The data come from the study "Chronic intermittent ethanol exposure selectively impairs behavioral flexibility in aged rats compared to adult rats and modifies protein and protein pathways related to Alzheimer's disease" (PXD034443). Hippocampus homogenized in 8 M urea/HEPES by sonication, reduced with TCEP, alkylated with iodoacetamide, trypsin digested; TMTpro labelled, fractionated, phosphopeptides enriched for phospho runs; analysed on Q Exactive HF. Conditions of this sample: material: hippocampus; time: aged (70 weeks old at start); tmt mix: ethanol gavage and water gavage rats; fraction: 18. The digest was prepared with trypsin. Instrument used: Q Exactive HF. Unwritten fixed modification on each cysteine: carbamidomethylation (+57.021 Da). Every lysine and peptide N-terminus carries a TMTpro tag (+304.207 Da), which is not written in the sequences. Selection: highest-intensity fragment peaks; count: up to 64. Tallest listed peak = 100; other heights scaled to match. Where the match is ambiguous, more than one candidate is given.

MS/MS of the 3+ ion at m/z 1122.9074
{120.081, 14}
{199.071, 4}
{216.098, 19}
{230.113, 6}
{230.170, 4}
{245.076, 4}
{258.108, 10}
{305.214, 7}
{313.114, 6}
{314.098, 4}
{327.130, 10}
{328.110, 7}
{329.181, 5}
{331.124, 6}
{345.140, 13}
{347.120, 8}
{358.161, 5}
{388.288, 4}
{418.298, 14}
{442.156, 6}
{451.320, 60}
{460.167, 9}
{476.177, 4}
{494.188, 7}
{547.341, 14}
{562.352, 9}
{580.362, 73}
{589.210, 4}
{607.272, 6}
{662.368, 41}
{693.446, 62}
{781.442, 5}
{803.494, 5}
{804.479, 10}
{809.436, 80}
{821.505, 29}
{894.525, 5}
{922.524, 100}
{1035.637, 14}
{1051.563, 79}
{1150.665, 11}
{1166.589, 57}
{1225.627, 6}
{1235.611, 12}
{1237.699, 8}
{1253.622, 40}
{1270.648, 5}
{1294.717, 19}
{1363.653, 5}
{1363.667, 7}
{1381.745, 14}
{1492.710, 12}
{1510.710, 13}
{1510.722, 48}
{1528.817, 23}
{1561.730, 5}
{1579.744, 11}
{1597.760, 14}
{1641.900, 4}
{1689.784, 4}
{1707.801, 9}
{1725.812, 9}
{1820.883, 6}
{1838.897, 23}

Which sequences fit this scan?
{"LEDFLEDSQESQIFSGSDITQLEK": 0.99}

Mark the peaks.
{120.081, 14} imm(F)
{199.071, 4} n/a
{216.098, 19} internal-SQ
{230.113, 6} internal-TQ
{230.170, 4} n/a
{245.076, 4} internal-ED
{258.108, 10} internal-QE
{305.214, 7} tag ion
{313.114, 6} internal-DSQ-18
{314.098, 4} n/a
{327.130, 10} internal-SQE-18
{328.110, 7} n/a
{329.181, 5} internal-SQI
{331.124, 6} internal-DSQ
{345.140, 13} internal-SQE
{347.120, 8} internal-SGSD
{358.161, 5} internal-LED
{388.288, 4} n/a
{418.298, 14} b1
{442.156, 6} n/a
{451.320, 60} y1
{460.167, 9} internal-EDSQ
{476.177, 4} n/a
{494.188, 7} n/a
{547.341, 14} b2
{562.352, 9} y2-18
{580.362, 73} y2
{589.210, 4} n/a
{607.272, 6} n/a
{662.368, 41} b3
{693.446, 62} y3
{781.442, 5} a4
{803.494, 5} y4-18
{804.479, 10} y4-17
{809.436, 80} b4
{821.505, 29} y4
{894.525, 5} a5
{922.524, 100} b5
{1035.637, 14} y6
{1051.563, 79} b6
{1150.665, 11} y7
{1166.589, 57} b7
{1225.627, 6} a8
{1235.611, 12} b8-18
{1237.699, 8} y8
{1253.622, 40} b8
{1270.648, 5} y20-18(2+)
{1294.717, 19} y9
{1363.653, 5} n/a
{1363.667, 7} b9-18
{1381.745, 14} y10
{1492.710, 12} b10-18
{1510.710, 13} n/a
{1510.722, 48} b10
{1528.817, 23} y11
{1561.730, 5} n/a
{1579.744, 11} b11-18
{1597.760, 14} b11
{1641.900, 4} y12
{1689.784, 4} n/a
{1707.801, 9} b12-18
{1725.812, 9} b12
{1820.883, 6} b13-18
{1838.897, 23} b13

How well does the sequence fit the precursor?
Error -0.2 ppm vs. calculated m/z 1122.9077.

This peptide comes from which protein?
Dystonin (Dst, A0A8I5ZQD4), residues 1193 to 1216.

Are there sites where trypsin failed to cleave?
It has none.